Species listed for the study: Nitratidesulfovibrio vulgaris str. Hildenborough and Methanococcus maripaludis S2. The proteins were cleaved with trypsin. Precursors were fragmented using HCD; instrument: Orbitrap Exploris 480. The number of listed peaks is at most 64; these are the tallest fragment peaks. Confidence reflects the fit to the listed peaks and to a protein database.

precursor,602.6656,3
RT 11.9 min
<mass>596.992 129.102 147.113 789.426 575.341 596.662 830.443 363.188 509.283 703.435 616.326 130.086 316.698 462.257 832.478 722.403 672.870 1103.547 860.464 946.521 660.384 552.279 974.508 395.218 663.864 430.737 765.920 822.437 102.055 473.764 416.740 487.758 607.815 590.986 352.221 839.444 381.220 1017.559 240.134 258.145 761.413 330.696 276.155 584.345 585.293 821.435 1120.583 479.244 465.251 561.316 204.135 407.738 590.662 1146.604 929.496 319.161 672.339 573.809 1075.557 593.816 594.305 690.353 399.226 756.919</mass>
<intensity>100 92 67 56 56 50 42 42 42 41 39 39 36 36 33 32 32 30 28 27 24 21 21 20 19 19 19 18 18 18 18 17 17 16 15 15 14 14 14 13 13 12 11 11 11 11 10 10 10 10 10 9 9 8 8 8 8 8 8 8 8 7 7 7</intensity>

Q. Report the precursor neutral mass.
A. Subtract 1.00728 from the m/z and multiply the result by 3: 1804.975 Da.

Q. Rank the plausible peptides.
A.
#1 KREFVEANEKIVSEK, probability 0.99

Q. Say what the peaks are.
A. 147.113 y1; 276.155 y2; 363.188 y3; 462.257 y4; 575.341 y5; 703.435 y6; 352.221 y6++; 832.478 y7; 416.740 y7++; 946.521 y8; 473.764 y8++; 1017.559 y9; 509.283 y9++; 1146.604 y10; 573.809 y10++; 839.444 y14++; 561.316 b4; 660.384 b5; 330.696 b5++; 789.426 b6; 395.218 b6++; 860.464 b7; 430.737 b7++; 974.508 b8; 487.758 b8++; 1103.547 b9; 552.279 b9++; 616.326 b10++; 672.870 b11++; 722.403 b12++; 765.920 b13++; 830.443 b14++; 129.102 y1-H2O; 130.086 y1-NH3; 258.145 y2-H2O; 407.738 y7-H2O++; 929.496 y8-NH3; 465.251 y8-NH3++; 479.244 b8-NH3++; 607.815 b10-NH3++; 663.864 b11-H2O++; 756.919 b13-H2O++; 821.435 b14-H2O++; 1075.557 a9; 596.662 parent-H2O+++; 596.992 parent-NH3+++; 102.055 imm. E

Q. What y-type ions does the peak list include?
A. y1, y2, y3, y4, y5, y6, y7, y8, y9, y10 and y14.